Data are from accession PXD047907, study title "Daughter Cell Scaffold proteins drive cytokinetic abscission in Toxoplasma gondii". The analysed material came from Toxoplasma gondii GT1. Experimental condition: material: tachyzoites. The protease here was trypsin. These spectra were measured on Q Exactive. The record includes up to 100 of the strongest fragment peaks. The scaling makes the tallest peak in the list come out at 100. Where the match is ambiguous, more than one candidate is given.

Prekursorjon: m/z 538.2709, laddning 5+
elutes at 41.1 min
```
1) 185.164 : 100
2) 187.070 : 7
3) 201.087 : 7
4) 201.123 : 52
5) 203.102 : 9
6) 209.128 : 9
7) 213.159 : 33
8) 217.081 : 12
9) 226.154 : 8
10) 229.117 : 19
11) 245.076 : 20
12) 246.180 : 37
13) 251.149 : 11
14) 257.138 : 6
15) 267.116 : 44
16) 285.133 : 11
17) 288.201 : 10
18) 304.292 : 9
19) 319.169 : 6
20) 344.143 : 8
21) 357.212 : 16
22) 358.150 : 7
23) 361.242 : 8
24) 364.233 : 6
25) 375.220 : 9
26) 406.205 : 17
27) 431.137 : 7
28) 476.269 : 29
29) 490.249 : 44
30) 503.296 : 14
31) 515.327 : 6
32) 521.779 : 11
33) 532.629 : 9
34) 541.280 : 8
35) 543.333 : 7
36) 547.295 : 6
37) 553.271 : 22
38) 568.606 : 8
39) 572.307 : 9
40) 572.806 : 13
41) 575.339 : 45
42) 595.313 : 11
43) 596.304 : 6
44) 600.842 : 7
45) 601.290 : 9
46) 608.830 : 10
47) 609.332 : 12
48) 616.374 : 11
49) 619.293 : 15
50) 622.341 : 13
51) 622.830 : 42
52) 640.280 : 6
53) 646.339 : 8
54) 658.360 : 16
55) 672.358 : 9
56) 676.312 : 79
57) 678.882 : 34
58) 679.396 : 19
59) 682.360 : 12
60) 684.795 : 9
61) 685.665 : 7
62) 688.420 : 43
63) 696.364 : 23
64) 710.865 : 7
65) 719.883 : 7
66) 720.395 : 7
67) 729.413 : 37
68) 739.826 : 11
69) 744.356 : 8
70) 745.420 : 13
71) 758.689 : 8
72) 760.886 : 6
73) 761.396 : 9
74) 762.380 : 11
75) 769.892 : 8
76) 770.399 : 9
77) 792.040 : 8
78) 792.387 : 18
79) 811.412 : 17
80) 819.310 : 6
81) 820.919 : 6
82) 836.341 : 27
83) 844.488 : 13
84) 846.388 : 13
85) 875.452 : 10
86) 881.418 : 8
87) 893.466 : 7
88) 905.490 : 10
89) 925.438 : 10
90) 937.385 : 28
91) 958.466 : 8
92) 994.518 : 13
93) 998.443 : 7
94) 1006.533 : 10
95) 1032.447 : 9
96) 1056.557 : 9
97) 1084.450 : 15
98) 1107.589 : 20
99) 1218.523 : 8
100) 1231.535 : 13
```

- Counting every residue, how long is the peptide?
  A total of 23 residues.

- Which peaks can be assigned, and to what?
  246.180 y2, 375.220 y3, 490.249 y4, 619.293 y5, 676.312 y6, 836.341 y7, 937.385 y8, 1084.450 y9, 1231.535 y10, 684.795 y11 2+, 958.466 y16 2+, 792.040 y20 3+, 213.159 b2, 547.295 b10 2+, 1006.533 b17 2+, 357.212 y3-H2O, 601.290 y5-H2O, 819.310 y7-NH3, 185.164 a2, 344.143 int. DEV, 358.150 int. GYH, 364.233 int. LHL, 431.137 int. GEDE

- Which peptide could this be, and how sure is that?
  IVTTGYHALHLIHFFTC(cam)GEDEVK (99%)

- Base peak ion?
  m/z 185.164 = a2; the first 2 residues (IV), charge 1+, minus CO.